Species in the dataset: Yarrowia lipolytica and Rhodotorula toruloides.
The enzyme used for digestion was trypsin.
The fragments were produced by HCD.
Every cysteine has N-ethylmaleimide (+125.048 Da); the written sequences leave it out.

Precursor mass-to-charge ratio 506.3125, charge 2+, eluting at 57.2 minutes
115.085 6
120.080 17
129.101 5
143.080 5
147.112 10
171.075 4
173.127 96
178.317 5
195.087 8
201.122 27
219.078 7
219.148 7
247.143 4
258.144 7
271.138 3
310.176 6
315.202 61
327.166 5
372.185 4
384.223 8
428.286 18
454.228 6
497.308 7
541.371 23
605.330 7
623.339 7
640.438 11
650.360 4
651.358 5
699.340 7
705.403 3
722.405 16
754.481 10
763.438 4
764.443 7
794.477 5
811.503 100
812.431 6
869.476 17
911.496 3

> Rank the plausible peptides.
SLGNVLLPAK (0.99)

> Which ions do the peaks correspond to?
147.112 is y1, 315.202 is y3, 428.286 is y4, 541.371 is y5, 640.438 is y6, 754.481 is y7, 811.503 is y8, 201.122 is b2, 258.144 is b3, 372.185 is b4, 794.477 is b8, 129.101 is y1-H2O, 454.228 is b5-NH3, 173.127 is a2, 497.308 is precursor-H2O^2+, 271.138 is internal GNV, 384.223 is internal LGNV

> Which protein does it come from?
E3 ubiquitin-protein ligase (FGENESH: predicted gene_6.311, A0A0K3CEZ9, Rhodotorula toruloides), residues 1454 to 1463 (shared; other genes: 2).

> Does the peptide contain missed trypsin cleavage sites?
No missed sites.

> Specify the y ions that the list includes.
y1, y3, y4, y5, y6, y7 and y8.